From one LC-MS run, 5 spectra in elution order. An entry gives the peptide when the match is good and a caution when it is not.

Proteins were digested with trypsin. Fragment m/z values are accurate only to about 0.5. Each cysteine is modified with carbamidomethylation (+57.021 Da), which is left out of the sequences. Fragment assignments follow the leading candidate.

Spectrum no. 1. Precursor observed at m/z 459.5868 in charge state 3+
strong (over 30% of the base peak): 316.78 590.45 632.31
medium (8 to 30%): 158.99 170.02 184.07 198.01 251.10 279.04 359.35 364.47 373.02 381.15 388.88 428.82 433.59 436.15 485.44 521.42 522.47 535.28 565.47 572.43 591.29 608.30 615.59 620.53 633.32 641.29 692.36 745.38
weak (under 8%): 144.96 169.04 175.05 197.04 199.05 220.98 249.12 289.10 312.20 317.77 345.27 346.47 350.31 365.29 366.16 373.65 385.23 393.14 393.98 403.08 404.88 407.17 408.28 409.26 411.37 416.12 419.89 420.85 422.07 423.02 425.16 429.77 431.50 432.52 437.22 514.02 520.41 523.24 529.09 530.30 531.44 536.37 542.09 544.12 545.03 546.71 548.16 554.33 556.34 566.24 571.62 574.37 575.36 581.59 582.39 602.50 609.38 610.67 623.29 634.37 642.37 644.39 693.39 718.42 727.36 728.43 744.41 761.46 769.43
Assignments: 170.02: a_2, 175.05: y_1, 198.01: b_2, 289.10: y_2, 316.78: y_5 2+, 373.02: b_7 2+, 408.28: b_4, 428.82: y_7 2+, 436.15: y_3, 437.22: y_3 13C, 485.44: y_8 2+, 521.42: b_5, 535.28: y_4, 536.37: y_4 13C, 590.45: y_10 2+, 608.30: b_6, 609.38: b_6 13C, 632.31: y_5, 633.32: y_5 13C, 745.38: b_7, 769.43: y_6
Possible peptides:
1. QS(-18.01)PILSHPVFNR 0.65
2. QSPILS(-18.01)HPVFNR 0.20
The site of the modification is ambiguous.
Precursor neutral mass: 1375.739 Da

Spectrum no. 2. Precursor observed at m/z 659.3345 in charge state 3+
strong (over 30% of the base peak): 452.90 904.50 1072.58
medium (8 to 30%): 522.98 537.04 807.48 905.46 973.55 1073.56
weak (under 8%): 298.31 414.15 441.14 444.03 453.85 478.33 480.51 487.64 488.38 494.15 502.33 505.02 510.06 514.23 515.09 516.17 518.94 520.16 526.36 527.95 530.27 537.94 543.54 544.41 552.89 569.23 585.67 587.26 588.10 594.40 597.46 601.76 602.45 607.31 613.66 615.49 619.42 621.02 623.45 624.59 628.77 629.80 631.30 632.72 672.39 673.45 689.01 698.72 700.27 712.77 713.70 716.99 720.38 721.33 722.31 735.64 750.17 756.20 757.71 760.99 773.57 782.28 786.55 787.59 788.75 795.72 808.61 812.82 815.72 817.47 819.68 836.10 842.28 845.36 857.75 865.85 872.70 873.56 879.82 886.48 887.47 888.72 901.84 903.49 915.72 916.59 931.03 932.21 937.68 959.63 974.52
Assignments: -
Possible peptides: none found
Precursor neutral mass: 1974.982 Da

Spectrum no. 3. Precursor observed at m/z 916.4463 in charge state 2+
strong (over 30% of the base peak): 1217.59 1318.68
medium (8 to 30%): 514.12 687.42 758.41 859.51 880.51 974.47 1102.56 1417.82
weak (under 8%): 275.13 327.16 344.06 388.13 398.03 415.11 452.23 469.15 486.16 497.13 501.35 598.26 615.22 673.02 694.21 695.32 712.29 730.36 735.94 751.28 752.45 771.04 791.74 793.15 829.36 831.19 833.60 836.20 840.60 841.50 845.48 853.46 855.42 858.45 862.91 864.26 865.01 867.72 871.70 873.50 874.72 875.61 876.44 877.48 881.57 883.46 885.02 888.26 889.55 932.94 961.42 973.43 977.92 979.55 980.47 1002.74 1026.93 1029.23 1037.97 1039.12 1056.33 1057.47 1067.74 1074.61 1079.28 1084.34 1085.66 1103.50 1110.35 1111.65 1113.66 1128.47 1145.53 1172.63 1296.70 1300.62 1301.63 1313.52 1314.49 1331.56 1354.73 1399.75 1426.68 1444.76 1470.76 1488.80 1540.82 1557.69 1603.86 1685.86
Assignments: -
Possible peptides: unassigned
Precursor neutral mass: 1830.878 Da

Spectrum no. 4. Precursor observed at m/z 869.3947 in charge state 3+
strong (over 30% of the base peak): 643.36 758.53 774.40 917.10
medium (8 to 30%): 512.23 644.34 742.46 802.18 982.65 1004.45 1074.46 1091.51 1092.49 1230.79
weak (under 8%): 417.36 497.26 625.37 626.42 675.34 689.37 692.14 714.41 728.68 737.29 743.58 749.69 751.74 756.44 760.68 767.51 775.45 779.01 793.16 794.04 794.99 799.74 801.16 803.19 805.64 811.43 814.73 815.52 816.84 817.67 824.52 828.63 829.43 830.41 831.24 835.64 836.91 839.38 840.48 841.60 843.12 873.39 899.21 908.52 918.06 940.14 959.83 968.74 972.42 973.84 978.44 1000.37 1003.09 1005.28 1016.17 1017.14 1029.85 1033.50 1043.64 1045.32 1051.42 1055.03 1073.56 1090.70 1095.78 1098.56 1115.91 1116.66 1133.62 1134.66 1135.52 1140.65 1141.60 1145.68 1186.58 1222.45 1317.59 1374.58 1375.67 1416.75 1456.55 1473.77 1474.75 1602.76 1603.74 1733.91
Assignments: 417.36: b_4, 625.37: y_6-H2O, 643.36: y_6, 644.34: y_6 13C, 689.37: b_7, 758.53: y_14 2+, 774.40: y_7, 775.45: y_7 13C, 802.18: b_15 2+, 873.39: y_8, 917.10: b_17 2+, 978.44: b_9, 982.65: b_18 2+, 1004.45: y_9, 1005.28: y_9 13C, 1074.46: b_10-NH3, 1091.51: b_10, 1092.49: b_10 13C, 1133.62: y_10, 1134.66: y_10 13C, 1230.79: b_23 2+, 1317.59: b_12, 1374.58: b_13, 1375.67: b_13 13C, 1473.77: b_14, 1474.75: b_14 13C, 1602.76: b_15, 1603.74: b_15 13C, 1733.91: b_16
Possible peptides:
1. TTDVTGNCELPEGVEMVMPGDNIQ 0.90
Modified residues: only the fixed ones | Precursor mass error: +10.6 ppm | Intensity explained: 63% | Precursor neutral mass: 2605.162 Da | Cleavage: one end was not made by the enzyme

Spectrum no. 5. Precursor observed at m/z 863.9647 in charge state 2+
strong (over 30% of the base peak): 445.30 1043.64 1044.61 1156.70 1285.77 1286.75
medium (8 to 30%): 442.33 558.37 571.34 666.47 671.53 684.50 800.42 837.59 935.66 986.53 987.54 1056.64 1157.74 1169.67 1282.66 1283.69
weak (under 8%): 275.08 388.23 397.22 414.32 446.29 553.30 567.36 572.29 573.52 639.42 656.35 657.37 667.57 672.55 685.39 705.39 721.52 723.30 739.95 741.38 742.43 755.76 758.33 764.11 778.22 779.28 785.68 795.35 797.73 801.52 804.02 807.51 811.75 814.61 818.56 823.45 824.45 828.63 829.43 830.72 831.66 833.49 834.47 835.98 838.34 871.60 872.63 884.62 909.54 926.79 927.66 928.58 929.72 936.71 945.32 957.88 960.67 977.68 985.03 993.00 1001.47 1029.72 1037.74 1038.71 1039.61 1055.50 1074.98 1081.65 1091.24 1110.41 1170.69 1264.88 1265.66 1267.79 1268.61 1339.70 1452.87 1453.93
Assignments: -
Possible peptides: no confident match
Precursor neutral mass: 1725.915 Da